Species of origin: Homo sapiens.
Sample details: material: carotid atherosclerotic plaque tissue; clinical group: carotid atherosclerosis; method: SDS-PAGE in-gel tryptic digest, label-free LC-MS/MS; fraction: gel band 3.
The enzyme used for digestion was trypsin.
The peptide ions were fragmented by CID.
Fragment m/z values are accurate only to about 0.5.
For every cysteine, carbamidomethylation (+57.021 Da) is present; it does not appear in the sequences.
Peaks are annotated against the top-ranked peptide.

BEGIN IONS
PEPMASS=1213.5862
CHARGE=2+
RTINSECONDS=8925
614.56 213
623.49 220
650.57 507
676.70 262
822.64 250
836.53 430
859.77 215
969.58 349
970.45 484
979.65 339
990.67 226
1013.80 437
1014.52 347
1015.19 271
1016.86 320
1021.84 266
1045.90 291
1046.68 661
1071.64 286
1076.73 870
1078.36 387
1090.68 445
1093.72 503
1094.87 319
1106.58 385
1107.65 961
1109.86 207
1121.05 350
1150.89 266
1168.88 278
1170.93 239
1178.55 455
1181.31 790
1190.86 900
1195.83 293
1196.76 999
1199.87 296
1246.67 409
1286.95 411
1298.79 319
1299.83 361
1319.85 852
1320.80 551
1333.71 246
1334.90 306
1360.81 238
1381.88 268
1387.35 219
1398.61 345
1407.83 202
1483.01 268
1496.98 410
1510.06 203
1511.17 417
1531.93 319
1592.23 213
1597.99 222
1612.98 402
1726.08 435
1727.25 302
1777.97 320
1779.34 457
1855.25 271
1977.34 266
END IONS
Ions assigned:
650.57,y5
836.53,y7
979.65,y8
1076.73,b9-NH3
1093.72,b9
1094.87,b9 iso1
1107.65,y9
1319.85,b11
1320.80,b11 iso1
1333.71,y11
1496.98,y12
Sequences that fit:
- VSVLCQENYLIQE[Methyl]GEEITCK (30%)
- VSVLCQE[Methyl]NYLIQEGEEITCK (5%)
Same sequence; the site is what is uncertain.
Measured neutral mass: 2425.158 Da